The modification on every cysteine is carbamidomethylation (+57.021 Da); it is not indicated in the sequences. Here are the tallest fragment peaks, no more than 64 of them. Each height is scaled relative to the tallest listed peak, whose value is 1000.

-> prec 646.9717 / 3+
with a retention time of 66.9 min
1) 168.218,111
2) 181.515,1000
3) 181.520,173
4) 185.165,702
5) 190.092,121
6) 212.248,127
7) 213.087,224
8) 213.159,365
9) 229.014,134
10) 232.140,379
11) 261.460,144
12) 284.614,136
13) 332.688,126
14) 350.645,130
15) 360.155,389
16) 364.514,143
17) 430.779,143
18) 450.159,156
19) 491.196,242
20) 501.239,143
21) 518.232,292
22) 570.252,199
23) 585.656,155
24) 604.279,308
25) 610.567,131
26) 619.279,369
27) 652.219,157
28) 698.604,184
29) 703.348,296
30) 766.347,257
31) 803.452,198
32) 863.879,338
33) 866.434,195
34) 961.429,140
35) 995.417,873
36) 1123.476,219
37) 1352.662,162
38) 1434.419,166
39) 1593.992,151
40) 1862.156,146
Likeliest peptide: VIPDFMIQGGDFTNGDGR
Posterior probability: 90%
Elemental formula: C84H127N23O28S
Theoretical neutral mass: 1937.8942 Da
Precursor error: -0.5 ppm
Share of listed intensity explained: 52%
Cleavages seen: 8 of 17
Neutral mass: 1937.893 Da
Order taken from the database: V1-I2, P3-M6, G9-D11, N14-D16, G17-R18
Ions assigned:
1) 168.218,111 unassigned
2) 181.515,1000 unassigned
3) 181.520,173 unassigned
4) 185.165,702 a2
5) 190.092,121 unassigned
6) 212.248,127 unassigned
7) 213.087,224 internal-PD
8) 213.159,365 b2
9) 229.014,134 unassigned
10) 232.140,379 y2
11) 261.460,144 unassigned
12) 284.614,136 unassigned
13) 332.688,126 unassigned
14) 350.645,130 unassigned
15) 360.155,389 internal-PDF
16) 364.514,143 unassigned
17) 430.779,143 unassigned
18) 450.159,156 unassigned
19) 491.196,242 internal-PDFM
20) 501.239,143 unassigned
21) 518.232,292 y5
22) 570.252,199 unassigned
23) 585.656,155 unassigned
24) 604.279,308 internal-PDFMI
25) 610.567,131 unassigned
26) 619.279,369 y6
27) 652.219,157 unassigned
28) 698.604,184 unassigned
29) 703.348,296 b6
30) 766.347,257 y7
31) 803.452,198 unassigned
32) 863.879,338 y16(2+)
33) 866.434,195 unassigned
34) 961.429,140 unassigned
35) 995.417,873 y10
36) 1123.476,219 y11
37) 1352.662,162 unassigned
38) 1434.419,166 unassigned
39) 1593.992,151 unassigned
40) 1862.156,146 unassigned

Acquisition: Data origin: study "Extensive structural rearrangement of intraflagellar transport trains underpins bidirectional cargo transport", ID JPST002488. Sampled organism(s): Chlamydomonas reinhardtii. Sample conditions: strain: CC-4422 (dhc1b-3, mt+); genotype: dhc1b-3 temperature-sensitive dynein-2 heavy chain mutant; material: cilia; treatment: 34 °C for 10 hours, in situ DSSO cross-linking; medium: Tris-acetate-phosphate (TAP); extract: DSSO cross-linked peptides, size exclusion chromatography fraction; fraction: SEC C4. Proteolytic enzyme: trypsin. Instrument: Orbitrap Eclipse.